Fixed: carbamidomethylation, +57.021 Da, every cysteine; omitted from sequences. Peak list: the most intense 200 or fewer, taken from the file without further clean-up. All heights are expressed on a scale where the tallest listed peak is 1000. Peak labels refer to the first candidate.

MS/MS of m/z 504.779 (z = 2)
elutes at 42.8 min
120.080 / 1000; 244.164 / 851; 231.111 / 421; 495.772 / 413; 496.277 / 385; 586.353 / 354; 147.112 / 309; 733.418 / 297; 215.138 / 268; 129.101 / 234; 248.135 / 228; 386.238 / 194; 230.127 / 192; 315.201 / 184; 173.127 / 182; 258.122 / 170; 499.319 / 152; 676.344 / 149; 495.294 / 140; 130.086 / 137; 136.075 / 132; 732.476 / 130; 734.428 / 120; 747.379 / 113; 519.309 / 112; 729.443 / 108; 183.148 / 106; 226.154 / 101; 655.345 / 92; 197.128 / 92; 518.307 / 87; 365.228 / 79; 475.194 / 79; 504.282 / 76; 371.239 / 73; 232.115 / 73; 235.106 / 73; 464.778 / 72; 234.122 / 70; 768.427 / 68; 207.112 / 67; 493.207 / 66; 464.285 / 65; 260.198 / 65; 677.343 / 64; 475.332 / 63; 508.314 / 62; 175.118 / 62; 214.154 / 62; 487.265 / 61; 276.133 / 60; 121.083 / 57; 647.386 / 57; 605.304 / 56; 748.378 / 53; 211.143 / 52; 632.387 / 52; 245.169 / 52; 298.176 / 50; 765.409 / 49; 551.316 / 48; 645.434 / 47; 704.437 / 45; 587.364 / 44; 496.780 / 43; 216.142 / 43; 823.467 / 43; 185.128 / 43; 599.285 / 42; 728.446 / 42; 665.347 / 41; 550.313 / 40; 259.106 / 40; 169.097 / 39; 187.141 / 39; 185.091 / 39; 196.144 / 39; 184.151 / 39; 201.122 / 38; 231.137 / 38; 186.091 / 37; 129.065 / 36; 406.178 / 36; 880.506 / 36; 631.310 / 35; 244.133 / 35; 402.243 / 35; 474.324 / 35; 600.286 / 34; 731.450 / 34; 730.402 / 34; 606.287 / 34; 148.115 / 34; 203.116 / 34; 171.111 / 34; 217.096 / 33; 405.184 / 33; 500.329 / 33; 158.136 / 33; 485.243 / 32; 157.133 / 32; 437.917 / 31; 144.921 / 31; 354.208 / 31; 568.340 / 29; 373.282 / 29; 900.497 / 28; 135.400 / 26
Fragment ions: 147.112 y1 +K | 244.164 y2 +P | 315.201 y3 +A | 386.238 y4 +A | 499.319 y5 +L | 586.353 y6 +S | 733.418 y7 +F | 276.133 b2 +QF | 129.101 y1-H2O | 130.086 y1-NH3 | 226.154 y2-H2O | 298.176 y3-NH3 | 568.340 y6-H2O | 258.122 b2-H2O | 259.106 b2-NH3 | 406.178 b3-NH3 | 493.207 b4-NH3 | 605.304 b5-H2O | 606.287 b5-NH3 | 676.344 b6-H2O | 747.379 b7-H2O | 248.135 a2 | 495.772 p-H2O 2+ | 157.133 int(LA-CO) | 169.097 int(AP) | 173.127 int(SL-CO) | 185.128 int(LA) | 201.122 int(SL) | 207.112 int(FS-CO) | 217.096 int(FS-H2O) | 235.106 int(FS) | 120.080 imm F | 121.083 imm F isotope | 148.115 y1 isotope | 245.169 y2 isotope | 496.277 p-H2O 2+ isotope | 496.780 p-H2O 2+ 2nd isotope | 677.343 b6-H2O isotope | 734.428 y7 isotope | 748.378 b7-H2O isotope
Call: QFFSLAAPK [near certain]
Modifications: none
Chemical formula: C49H73N11O12
Monoisotopic mass: 1007.5440 Da
Intensity explained: 59%
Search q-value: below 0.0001
Species: Caenorhabditis elegans
Measured neutral mass: 1007.543 Da
Residues whose order the peaks leave open: Q1-F2

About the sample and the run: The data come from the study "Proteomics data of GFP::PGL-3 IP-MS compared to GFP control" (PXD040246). The sample was taken from Caenorhabditis elegans. The sample: material: embryos; treatment: heat stress (26 °C); extract: GFP-Trap immunoprecipitation. Cleaved with trypsin. The instrument in this experiment was Orbitrap Exploris 480; ions were fragmented by HCD.